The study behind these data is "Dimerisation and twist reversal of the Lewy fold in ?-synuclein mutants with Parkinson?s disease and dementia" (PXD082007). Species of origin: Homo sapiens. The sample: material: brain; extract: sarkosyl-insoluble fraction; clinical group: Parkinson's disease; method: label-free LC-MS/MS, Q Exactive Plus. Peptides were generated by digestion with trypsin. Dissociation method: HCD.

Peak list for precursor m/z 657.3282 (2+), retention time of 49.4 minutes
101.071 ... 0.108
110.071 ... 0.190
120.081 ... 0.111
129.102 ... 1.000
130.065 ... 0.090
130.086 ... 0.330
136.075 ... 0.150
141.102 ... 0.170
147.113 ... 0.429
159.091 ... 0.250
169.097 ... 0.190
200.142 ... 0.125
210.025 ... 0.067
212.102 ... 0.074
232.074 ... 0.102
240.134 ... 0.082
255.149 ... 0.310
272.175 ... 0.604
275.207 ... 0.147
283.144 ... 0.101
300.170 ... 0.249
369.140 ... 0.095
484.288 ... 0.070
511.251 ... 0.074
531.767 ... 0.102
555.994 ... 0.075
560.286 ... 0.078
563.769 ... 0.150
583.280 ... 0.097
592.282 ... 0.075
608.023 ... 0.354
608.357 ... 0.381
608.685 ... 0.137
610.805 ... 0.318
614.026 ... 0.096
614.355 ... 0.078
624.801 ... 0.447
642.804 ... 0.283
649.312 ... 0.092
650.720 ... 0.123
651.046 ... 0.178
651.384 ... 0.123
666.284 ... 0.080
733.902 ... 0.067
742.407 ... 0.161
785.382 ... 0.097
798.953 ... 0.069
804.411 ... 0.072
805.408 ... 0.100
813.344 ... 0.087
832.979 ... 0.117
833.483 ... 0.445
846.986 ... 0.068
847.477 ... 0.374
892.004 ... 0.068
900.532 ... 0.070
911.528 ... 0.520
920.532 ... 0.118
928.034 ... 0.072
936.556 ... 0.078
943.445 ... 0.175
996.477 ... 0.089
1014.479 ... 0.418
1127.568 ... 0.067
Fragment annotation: 110.071 (imm. H); 129.102 (y1-H2O); 130.086 (y1-NH3); 147.113 (y1); 159.091 (imm. W); 272.175 (a2); 300.170 (b2); 484.288 (y4); 785.382 (y7); 943.445 (y9); 996.477 (y10-H2O); 1014.479 (y10); 1127.568 (y11)
Suggested sequence: WLASAADDHTVK 0.99
PTMs: none; Formula: C58H88N16O19; Share of listed intensity explained: 34%; Backbone bonds with an ion: 6 of 11; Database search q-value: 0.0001; From protein: Katanin p80 WD40 repeat-containing subunit B1 (KATNB1, Q9BVA0); Position in protein: 161-172; Protein's organism: Homo sapiens; Order not shown by the fragments: S4-A5, A6-D8, H9-V11